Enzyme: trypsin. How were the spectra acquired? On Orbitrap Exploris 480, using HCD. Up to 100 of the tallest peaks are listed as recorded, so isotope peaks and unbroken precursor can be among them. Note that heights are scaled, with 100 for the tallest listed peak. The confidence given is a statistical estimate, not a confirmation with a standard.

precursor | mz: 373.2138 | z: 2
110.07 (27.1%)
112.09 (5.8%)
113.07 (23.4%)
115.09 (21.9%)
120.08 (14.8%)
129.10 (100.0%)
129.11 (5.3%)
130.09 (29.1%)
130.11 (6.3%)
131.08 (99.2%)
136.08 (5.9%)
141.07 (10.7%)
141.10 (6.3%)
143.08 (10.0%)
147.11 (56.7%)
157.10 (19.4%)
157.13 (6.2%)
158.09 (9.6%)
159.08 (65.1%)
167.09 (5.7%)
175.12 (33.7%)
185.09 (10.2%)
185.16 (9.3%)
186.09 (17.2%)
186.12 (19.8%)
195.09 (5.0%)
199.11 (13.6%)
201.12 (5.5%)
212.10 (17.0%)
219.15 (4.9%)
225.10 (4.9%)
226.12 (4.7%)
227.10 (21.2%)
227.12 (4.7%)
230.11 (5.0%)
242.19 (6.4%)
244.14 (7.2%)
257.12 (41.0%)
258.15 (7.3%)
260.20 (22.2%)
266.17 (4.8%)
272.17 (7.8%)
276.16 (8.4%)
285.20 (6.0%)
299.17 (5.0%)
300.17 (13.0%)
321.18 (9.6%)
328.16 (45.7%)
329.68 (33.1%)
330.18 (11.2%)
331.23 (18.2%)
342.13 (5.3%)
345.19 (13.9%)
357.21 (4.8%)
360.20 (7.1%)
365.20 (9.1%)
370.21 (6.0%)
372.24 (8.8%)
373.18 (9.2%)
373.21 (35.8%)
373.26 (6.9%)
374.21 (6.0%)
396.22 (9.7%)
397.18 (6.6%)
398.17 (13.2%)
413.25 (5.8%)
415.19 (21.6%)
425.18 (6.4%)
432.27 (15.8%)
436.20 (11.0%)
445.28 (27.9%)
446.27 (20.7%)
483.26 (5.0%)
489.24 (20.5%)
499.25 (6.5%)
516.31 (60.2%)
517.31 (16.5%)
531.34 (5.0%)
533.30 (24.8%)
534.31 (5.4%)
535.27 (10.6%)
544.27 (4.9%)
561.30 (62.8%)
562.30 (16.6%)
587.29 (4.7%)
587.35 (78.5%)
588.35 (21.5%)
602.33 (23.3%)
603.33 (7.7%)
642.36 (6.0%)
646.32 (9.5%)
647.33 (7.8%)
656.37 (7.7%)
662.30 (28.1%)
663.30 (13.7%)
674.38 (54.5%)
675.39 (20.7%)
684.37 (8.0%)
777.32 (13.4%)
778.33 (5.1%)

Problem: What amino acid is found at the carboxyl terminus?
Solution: Lysine (K).

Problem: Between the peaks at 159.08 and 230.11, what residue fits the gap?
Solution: Between the peaks lies a gap of 71.03, matching alanine (A), for which the residue mass is 71.04.

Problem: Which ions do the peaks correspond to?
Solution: 147.11 y1 +K; 260.20 y2 +I; 331.23 y3 +A; 445.28 y4 +N; 516.31 y5 +A; 587.35 y6 +A; 674.38 y7 +S; 159.08 b2 +AS; 230.11 b3 +A; 415.19 b5 +AN; 129.10 y1-18; 130.09 y1-17; 242.19 y2-18; 656.37 y7-18; 141.07 b2-18; 212.10 b3-18; 397.18 b5-18; 398.17 b5-17; 131.08 a2; 257.12 int. AAN; 299.17 int. NAI; 328.16 int. AANA; 370.21 int. ANAI; 130.11 y1-18 iso1; 517.31 y5 iso1; 588.35 y6 iso1; 675.39 y7 iso1

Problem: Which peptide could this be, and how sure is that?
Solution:
#1 ASAANAIK [99%]

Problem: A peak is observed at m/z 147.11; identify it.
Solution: That peak, m/z 147.11, is y1: the last residue (K), charge 1+.

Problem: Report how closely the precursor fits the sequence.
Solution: The calculated value is m/z 373.2138, and the resulting error is +0.1 ppm.